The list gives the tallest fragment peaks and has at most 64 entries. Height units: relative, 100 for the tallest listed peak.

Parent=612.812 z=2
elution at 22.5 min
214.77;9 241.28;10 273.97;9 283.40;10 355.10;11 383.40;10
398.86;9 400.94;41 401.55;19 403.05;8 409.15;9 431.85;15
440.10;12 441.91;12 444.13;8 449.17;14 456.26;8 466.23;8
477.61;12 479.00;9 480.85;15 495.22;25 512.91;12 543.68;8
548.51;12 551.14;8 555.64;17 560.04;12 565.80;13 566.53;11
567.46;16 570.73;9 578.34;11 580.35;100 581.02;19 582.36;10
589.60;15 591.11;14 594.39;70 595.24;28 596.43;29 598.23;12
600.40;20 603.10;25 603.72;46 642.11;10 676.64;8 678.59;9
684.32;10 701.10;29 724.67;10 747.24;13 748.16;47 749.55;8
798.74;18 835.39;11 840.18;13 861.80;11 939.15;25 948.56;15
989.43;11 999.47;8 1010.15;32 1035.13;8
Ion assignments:
- 214.77: b2
- 409.15: y3
- 603.72: p-H2O++
- 840.18: y8
- 939.15: y9
- 1010.15: y10
Peptide candidates:
  TIAVTGDSADFK [high]
Mods: none | Monoisotopic mass: 1223.6034 Da | Intensity explained: 12% | Bonds covered: 4 of 11 | Source protein: site-specific DNA-methyltransferase (adenine-specific) (C8U37_11131, A0A2T5IJE4) | Residues: 122-133 | Taxon: Trichococcus patagoniensis | Observed mass: 1223.609 Da | Residues the ladder does not order: T1-I2, T5-A9, D10-K12

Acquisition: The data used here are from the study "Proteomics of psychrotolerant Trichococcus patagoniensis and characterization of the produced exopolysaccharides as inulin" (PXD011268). This sample is of Trichococcus patagoniensis origin. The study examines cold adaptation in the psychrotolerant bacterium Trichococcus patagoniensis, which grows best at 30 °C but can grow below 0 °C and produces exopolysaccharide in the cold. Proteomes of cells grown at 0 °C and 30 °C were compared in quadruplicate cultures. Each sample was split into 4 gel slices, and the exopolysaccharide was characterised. Sample details: strain: DSM 18806T; material: cells; treatment: growth at 0 °C; extract: French press lysate, in-gel tryptic digest; fraction: gel slice a. Protein digestion was performed with trypsin. Instrument used: LTQ Orbitrap. Fragmentation used: CID. The fragment scans are low resolution (about ±0.5 m/z).